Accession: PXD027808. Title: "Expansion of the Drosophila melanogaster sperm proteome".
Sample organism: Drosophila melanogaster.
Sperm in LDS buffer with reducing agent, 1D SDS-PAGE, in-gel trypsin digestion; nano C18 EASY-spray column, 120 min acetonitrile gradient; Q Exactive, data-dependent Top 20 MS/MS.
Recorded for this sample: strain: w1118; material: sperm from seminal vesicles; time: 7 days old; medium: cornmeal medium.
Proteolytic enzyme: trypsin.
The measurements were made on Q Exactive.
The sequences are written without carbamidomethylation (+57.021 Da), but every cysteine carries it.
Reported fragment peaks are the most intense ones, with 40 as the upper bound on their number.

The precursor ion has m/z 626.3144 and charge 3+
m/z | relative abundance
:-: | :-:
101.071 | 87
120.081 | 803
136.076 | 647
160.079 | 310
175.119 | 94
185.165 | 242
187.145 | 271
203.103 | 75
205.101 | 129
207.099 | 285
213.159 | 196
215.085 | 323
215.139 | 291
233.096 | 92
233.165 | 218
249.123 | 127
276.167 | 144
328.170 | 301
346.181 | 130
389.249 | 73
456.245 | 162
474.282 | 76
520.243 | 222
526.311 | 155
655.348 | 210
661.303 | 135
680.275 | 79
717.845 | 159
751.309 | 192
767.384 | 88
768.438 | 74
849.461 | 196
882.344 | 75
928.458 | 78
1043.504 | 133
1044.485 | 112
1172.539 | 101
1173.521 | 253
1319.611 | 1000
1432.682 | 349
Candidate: MTLVLFEDCLEHLTR
Certainty: 0.99
PTMs: only the fixed ones
Elemental formula: C82H133N21O25S2
Calculated mass: 1875.9223 Da
Error: -0.5 ppm
Bond coverage: 13 of 14
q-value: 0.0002
Neutral mass: 1875.921 Da
Annotated peaks: {"175.119": "y1", "276.167": "y2", "389.249": "y3", "526.311": "y4", "655.348": "y5", "768.438": "y6", "928.458": "y7", "1043.504": "y8", "1172.539": "y9", "1319.611": "y10", "1432.682": "y11", "233.096": "b2", "346.181": "b3", "215.085": "b2-H2O", "328.170": "b3-H2O", "205.101": "a2", "185.165": "internal LV-CO", "187.145": "internal TL-CO", "213.159": "internal LV", "215.139": "internal TL", "120.081": "F immonium"}